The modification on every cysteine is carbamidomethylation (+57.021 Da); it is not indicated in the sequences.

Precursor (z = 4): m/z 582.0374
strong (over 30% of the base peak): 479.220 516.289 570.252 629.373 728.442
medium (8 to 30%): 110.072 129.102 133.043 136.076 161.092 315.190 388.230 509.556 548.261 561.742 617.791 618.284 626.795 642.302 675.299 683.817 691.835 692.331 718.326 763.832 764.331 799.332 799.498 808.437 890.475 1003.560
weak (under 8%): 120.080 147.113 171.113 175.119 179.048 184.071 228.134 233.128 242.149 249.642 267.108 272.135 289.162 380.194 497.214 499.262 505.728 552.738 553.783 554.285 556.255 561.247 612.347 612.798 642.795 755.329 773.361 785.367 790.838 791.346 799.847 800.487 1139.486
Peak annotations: 175.119 y_1 +R, 289.162 y_2 +N, 388.230 y_3 +V, 516.289 y_4 +Q, 629.373 y_5 +L, 315.190 y_5^2, 728.442 y_6 +V, 267.108 b_2 +HE, 380.194 b_3 +I, 505.728 b_9^2, 1139.486 b_10 +E, 570.252 b_10^2, 626.795 b_11^2 +L, 683.817 b_12^2 +N, 763.832 b_13^2 +C, 509.556 b_13^3, 272.135 y_2-17, 499.262 y_4-17, 612.347 y_5-17, 692.331 b_6-18, 497.214 b_9-17^2, 561.247 b_10-18^2, 561.742 b_10-17^2, 617.791 b_11-18^2, 618.284 b_11-17^2, 675.299 b_12-17^2, 790.838 b_14-17^2, 171.113 internal AV, 228.134 internal LN, 242.149 internal LQ, 110.072 imm. H, 133.043 imm. C(cam), 764.331 b_13^2 M+1, 791.346 b_14-17^2 M+1
ID: HEIKDSDNAELNCAVLQVNR
Probability correct: 99%
Modified residues: only the fixed ones
Calculated mass: 2324.1179 Da
Mass error: +1.1 ppm
Share of listed intensity explained: 65%
Backbone bonds with an ion: 13 of 19
Precursor neutral mass: 2324.120 Da
Order not shown by the fragments: H1-E2, K4-A9

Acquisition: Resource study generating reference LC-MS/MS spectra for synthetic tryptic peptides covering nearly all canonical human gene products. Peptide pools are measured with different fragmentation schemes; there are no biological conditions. Sample conditions: run type: standard. The fragments were produced by HCD. No biological sample was used; the peptides were synthesised.